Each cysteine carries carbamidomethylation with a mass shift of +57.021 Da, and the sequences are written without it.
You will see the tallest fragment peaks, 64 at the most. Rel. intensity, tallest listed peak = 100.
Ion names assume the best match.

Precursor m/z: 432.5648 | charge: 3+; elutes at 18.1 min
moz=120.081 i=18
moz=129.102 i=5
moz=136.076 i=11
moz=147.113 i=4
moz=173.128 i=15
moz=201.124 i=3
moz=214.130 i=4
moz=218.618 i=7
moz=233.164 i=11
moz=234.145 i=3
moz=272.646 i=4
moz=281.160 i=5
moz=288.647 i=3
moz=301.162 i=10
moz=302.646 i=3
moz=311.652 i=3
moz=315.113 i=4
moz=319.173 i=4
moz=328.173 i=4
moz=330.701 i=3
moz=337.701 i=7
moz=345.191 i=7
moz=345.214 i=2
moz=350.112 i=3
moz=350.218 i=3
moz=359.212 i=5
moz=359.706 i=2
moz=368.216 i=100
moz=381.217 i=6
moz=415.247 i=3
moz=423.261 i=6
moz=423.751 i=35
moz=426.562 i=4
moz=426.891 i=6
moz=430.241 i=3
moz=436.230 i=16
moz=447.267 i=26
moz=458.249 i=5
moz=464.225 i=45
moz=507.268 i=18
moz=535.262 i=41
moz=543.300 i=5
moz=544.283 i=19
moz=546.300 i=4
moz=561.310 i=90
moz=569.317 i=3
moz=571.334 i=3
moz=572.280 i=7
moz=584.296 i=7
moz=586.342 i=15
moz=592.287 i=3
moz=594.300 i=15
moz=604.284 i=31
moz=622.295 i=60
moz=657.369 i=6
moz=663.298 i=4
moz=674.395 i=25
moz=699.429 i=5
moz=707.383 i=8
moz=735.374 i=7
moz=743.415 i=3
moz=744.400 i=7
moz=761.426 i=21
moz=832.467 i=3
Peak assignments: {"y1+": 147.113, "y2+": 234.145, "y4+": 447.267, "y5+": 561.310, "y5++": 281.160, "y6+": 674.395, "y6++": 337.701, "y7+": 761.426, "y7++": 381.217, "y8+": 832.467, "b2+": 214.130, "b3+": 301.162, "b4+": 464.225, "b5+": 535.262, "b6+": 622.295, "b6++": 311.652, "b7+": 735.374, "y1-H2O+": 129.102, "y4-NH3+": 430.241, "y5-H2O+": 543.300, "y5-NH3+": 544.283, "y5-NH3++": 272.646, "y6-NH3+": 657.369, "y7-H2O+": 743.415, "y7-NH3+": 744.400, "b6-H2O+": 604.284, "b6-H2O++": 302.646, "a4+": 436.230, "a5+": 507.268, "a6+": 594.300, "a7+": 707.383, "prec-H2O+++": 426.562, "prec-NH3+++": 426.891, "internal-SL-CO": 173.128, "internal-SL": 201.124, "internal-NGR": 328.173, "Y immonium": 136.076}
Candidate sequences:
- RGSYASLNGRSK (prob. 99%)
Theoretical neutral mass: 1294.6742 Da; Bond coverage: 9 of 11; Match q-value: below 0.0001; Measured neutral mass: 1294.673 Da; Order not shown by the fragments: R1-G2, G9-R10

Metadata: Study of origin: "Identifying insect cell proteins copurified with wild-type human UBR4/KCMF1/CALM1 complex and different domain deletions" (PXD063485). Source organism: Trichoplusia ni. The digesting enzyme was trypsin. Acquisition: HCD on Orbitrap Exploris 480.